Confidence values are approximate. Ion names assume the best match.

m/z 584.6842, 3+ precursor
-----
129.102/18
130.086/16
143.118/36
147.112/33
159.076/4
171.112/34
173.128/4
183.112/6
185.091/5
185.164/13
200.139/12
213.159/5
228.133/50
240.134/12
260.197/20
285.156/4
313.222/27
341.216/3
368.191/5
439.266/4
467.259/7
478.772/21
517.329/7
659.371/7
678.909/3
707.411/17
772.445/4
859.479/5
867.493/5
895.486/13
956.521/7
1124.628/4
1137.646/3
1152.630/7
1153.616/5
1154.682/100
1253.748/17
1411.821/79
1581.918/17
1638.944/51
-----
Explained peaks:
m/z 1154.682: y11
m/z 1411.821: y14
m/z 1638.944: y17
m/z 228.133: b3
m/z 143.118: a2
m/z 171.112: b2
m/z 147.112: y1
m/z 313.222: a4
m/z 260.197: y2
m/z 129.102: y1-H2O
m/z 1581.918: y16
m/z 1253.748: y12
m/z 130.086: y1-NH3
m/z 185.164: int. VI-CO
m/z 200.139: a3
m/z 517.329: y5
m/z 213.159: int. VI
m/z 285.156: int. GGIG
m/z 159.076: int. GT
m/z 341.216: b4
m/z 1137.646: y11-NH3
First choice: IGGIGTVPVGRVETGVIK (0.99)
PTMs: none
Molecular formula: C78H138N22O23
Precursor mass error: +0.1 ppm
Intensity explained: 80%
Cleavages seen: 9 of 17
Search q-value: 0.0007
Measured neutral mass: 1751.031 Da

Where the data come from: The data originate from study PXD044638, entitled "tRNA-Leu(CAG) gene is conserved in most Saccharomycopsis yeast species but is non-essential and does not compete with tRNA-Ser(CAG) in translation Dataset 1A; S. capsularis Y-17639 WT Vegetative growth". Sample from Saccharomycopsis capsularis. Experimental condition: strain: NRRL Y-17639; genotype: wild type; material: cells; medium: YPD agar; time: vegetative growth, 3 days. The peptides come from proteins digested with trypsin. Measured on Q Exactive. Charge deconvolution was applied to those fragments whose charge was readable.